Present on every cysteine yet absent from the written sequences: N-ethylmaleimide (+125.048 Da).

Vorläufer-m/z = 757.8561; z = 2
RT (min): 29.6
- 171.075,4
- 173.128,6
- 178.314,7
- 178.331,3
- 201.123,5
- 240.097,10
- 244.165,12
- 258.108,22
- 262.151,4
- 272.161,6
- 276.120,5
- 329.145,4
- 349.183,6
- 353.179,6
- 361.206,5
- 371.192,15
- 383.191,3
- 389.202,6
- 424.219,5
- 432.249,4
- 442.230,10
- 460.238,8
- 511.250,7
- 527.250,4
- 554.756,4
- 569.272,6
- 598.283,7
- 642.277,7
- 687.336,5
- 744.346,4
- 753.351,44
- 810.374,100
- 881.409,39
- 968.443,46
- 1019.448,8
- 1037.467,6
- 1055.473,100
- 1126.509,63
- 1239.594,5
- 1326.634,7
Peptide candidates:
1) STSLASSAGPSGYSSR - 99%
Modified residues: none | Chemical formula: C61H99N19O26 | Source protein: GTP cyclohydrolase II (FGENESH: predicted gene_2.563, A0A0K3C9F8) | Protein's organism: Rhodotorula toruloides | Precursor neutral mass: 1513.698 Da | Stretches of unproven order: S1-T2, P10-S11, G12-Y13, S15-R16
Identified fragments:
810.374,y8
1055.473,y11
1126.509,y12
968.443,y10
753.351,y7
881.409,y9
258.108,b3-18
371.192,b4-18
442.230,b5-18
460.238,b5
1326.634,y14
389.202,b4
1037.467,y11-18
173.128,internal SL-28
272.161,internal SLA
349.183,y3
569.272,y5
276.120,b3
201.123,internal SL
1239.594,y13
687.336,b8-18
361.206,a4
744.346,b9-18
262.151,y2
171.075,b2-18
554.756,y12-18^2+

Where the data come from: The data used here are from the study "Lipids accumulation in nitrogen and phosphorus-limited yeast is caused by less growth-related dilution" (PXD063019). Organisms in this study: Yarrowia lipolytica and Rhodotorula toruloides. The sample: strain: IFO0880; material: cells; method: label-free data-dependent acquisition, Orbitrap Fusion Lumos. Digested with trypsin. Fragmentation | HCD.